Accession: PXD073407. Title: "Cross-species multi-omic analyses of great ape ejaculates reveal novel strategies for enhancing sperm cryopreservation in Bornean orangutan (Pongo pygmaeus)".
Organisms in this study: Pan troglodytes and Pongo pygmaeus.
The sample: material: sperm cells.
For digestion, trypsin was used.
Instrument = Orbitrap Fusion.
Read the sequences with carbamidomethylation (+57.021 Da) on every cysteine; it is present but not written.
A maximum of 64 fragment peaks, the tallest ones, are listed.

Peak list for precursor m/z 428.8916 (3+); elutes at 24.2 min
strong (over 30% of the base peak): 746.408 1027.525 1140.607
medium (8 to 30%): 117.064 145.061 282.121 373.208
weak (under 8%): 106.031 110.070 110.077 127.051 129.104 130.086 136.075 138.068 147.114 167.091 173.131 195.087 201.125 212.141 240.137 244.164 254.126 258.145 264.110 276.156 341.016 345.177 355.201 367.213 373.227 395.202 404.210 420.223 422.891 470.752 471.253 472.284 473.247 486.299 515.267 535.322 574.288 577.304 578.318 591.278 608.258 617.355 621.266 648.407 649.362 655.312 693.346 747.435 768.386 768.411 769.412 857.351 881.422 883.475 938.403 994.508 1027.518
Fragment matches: 110.070 immonium H, 117.064 a2, 127.051 b2-18, 129.104 y1-18, 130.086 y1-17, 136.075 immonium Y, 145.061 b2, 147.114 y1, 173.131 int. SI-28, 195.087 int. GH, 201.125 int. SI, 240.137 b3-18, 258.145 b3, 264.110 int. SGH-18, 276.156 y2, 282.121 int. SGH, 345.177 b4, 355.201 y3-18, 373.208 y3, 395.202 int. ISGH, 422.891 p-18^3+, 470.752 y8^2+, 471.253 y8^2+ isotope, 486.299 y4, 649.362 y5, 746.408 y6, 883.475 y7, 1027.518 y9, 1140.607 y10
Best candidate: GSISGHPYLPEK
Estimated probability: 99%
Not ruled out: none found
PTMs: none
Calculated mass: 1283.6510 Da
Mass error: +1.5 ppm
Explained intensity: 57%
Bonds covered: 10 of 11
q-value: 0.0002
From protein: Sperm microtubule inner protein 6 (SPMIP6, A0A2I3RIL6)
Location: 75-86
Species: Pan troglodytes
Order taken from the database: G1-S2